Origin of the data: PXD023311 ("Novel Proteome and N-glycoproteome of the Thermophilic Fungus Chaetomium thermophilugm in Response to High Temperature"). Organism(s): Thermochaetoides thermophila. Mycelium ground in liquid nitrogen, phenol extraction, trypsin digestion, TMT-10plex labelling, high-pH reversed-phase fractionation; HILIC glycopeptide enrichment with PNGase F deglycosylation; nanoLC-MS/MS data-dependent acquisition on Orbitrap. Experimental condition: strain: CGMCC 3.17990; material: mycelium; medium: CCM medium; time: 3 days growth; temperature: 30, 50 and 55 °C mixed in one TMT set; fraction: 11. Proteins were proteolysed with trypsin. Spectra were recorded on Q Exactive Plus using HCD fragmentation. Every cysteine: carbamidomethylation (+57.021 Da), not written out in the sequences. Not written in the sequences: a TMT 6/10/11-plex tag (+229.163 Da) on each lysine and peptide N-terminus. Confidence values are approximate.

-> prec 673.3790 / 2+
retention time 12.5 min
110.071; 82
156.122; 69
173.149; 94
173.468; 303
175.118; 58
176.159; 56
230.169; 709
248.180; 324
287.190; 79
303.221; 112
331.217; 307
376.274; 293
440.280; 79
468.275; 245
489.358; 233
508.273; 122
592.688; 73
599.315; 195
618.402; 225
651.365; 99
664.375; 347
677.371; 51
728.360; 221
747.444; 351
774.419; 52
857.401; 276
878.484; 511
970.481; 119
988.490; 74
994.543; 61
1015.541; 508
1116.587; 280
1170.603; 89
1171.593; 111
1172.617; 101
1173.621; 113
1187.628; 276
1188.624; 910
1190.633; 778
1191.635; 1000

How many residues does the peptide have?
Residues: 7.

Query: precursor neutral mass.
The value is 1344.743 Da, the product of (m/z − 1.00728) and 2.

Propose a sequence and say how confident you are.
THMEELK
ID confidence: 0.99
Other possibilities: -

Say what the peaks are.
110.071  immonium H
230.169  tag ion
303.221  a1
331.217  b1
376.274  y1
440.280  a2
468.275  b2
489.358  y2
508.273  y6++
599.315  b3
618.402  y3
664.375  prec-H2O++
728.360  b4
747.444  y4
857.401  b5
878.484  y5
970.481  b6
1015.541  y6

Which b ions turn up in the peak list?
b1, b2, b3, b4, b5 and b6.

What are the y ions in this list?
y1, y2, y3, y4, y5 and y6.